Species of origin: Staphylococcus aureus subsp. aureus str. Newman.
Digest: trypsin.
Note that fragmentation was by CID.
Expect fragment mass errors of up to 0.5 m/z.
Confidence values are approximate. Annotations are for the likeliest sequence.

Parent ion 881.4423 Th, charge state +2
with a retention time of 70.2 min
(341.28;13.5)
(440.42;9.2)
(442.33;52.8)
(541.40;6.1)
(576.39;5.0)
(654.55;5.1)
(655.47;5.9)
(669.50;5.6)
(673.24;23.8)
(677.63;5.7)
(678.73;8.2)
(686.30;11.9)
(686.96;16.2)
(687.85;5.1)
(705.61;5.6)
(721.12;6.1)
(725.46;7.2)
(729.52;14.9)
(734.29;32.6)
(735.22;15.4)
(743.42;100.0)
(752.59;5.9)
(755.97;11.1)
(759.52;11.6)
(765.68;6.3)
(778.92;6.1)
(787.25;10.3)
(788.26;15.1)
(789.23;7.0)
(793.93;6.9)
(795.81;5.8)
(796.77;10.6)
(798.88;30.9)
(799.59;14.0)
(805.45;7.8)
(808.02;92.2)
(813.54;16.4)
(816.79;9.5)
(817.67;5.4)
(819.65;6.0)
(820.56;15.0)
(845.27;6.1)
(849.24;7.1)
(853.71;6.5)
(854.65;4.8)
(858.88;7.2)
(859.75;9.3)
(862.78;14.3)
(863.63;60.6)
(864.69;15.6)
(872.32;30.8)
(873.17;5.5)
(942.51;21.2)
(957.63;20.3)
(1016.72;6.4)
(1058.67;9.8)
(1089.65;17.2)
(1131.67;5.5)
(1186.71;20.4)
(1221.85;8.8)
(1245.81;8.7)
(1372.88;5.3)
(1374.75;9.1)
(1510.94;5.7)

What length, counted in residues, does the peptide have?
The peptide has 14 residues.

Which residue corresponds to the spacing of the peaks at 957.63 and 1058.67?
Delta = 101.04; match: threonine (T) (residue mass 101.05).

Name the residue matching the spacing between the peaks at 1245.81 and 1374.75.
That is a gap of 128.94, so it matches glutamate (E) (residue mass 129.04).

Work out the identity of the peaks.
576.39: y4, 805.45: y6, 942.51: y7, 1089.65: y8, 1245.81: y10, 1374.75: y11, 1510.94: y12, 755.97: y12++, 813.54: y13++, 820.56: b7, 957.63: b8, 1058.67: b9, 1186.71: b10, 1372.88: b11, 686.96: b11++, 743.42: b12++, 808.02: b13++, 686.30: y5-H2O, 655.47: b6-H2O, 872.32: precursor-H2O++

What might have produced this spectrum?
K[+8.0142]DK[+8.0142]EGVFHTQWIEE, 99%